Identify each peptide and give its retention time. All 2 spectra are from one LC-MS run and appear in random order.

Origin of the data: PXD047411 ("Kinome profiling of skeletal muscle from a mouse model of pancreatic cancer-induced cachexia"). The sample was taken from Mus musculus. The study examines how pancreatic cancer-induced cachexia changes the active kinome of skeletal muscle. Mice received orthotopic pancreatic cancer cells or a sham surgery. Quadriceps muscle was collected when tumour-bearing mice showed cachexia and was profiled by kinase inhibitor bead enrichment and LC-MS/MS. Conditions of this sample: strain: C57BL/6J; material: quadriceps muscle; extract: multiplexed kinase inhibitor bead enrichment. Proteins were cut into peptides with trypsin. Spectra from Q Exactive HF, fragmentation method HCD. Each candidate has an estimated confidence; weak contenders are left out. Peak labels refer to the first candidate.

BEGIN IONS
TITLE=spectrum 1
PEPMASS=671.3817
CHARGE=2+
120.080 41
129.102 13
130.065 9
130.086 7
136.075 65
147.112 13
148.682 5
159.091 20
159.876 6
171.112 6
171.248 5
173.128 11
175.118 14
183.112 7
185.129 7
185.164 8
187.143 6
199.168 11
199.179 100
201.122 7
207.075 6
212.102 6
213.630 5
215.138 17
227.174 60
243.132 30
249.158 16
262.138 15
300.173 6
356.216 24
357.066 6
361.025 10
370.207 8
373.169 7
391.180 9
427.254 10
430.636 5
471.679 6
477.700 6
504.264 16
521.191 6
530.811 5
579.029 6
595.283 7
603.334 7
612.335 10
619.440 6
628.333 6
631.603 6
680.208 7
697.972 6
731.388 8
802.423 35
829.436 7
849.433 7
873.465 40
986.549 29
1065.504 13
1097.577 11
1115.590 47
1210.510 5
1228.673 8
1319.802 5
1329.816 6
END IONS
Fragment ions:
  147.112 y1 +K
  262.138 y2 +D
  391.180 y3 +E
  504.264 y4 +L
  603.334 y5 +V
  731.388 y6 +Q
  802.423 y7 +A
  873.465 y8 +A
  986.549 y9 +L
  1115.590 y10 +E
  1228.673 y11 +L
  227.174 b2 +IL
  356.216 b3 +E
  129.102 y1-H2O
  130.086 y1-NH3
  373.169 y3-H2O
  1097.577 y10-H2O
  199.179 a2
  185.129 internal LA
  215.138 internal LE-CO
  243.132 internal LE
  370.207 internal AAQV
  427.254 internal LELA
Top hit: ILELAAQVLEDK (prob. 99%)
tR = 95.6 min

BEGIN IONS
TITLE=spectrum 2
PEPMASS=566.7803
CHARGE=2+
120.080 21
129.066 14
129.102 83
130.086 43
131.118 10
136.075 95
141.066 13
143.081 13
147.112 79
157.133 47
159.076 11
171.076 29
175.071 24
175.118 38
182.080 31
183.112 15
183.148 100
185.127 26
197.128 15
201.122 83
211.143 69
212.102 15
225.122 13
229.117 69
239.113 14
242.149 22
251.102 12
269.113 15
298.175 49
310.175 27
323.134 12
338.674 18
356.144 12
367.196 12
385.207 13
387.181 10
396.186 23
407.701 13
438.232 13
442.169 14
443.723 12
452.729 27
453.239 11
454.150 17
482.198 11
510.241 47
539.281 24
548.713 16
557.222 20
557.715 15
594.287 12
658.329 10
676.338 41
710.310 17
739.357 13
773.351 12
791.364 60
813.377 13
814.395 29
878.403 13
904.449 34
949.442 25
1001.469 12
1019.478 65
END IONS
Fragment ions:
  147.112 y1 +K
  310.175 y2 +Y
  438.232 y3 +Q
  539.281 y4 +T
  676.338 y5 +H
  338.674 y5++
  791.364 y6 +D
  396.186 y6++
  904.449 y7 +I
  452.729 y7++
  1019.478 y8 +D
  510.241 y8++
  229.117 b2 +ID
  594.287 b5 +IDH
  129.102 y1-H2O
  130.086 y1-NH3
  658.329 y5-H2O
  773.351 y6-H2O
  387.181 y6-H2O++
  443.723 y7-H2O++
  1001.469 y8-H2O
  201.122 a2
  239.113 internal HT
  482.198 internal DHTQ
  136.075 Imm-Y
Top hit: IDIDHTQYK (prob. 99%)
tR = 30.3 min